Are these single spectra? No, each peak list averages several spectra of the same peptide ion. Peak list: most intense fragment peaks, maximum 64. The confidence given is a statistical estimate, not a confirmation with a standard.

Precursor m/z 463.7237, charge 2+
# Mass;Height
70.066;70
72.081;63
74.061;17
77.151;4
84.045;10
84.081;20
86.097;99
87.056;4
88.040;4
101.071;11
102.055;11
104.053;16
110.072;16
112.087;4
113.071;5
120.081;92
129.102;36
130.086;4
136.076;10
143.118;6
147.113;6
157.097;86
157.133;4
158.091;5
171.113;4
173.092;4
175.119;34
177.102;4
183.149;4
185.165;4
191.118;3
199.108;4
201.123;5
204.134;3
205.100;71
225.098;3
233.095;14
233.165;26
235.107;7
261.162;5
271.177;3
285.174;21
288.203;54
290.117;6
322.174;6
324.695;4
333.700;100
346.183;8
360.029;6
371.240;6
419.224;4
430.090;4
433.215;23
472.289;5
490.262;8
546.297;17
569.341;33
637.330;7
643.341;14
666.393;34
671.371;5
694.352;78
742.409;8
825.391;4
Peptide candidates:
1. TMGFSDLR (prob. 0.99)
Modifications: none | Bonds covered: 6 of 7 | Protein's organism: Escherichia coli
What each peak is: a1 (74.061) | imm(L/I) (86.097) | imm(D) (88.040) | imm(M) (104.053) | imm(R-NH3) (112.087) | imm(F) (120.081) | y1-NH3 (158.091) | y1 (175.119) | a2 (205.100) | b2 (233.095) | int(FS) (235.107) | y2-NH3 (271.177) | y2 (288.203) | b3 (290.117) | y4 (490.262) | y5 (637.330) | y6 (694.352) | y7 (825.391)

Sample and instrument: Species: Escherichia coli. Fragmentation used: HCD.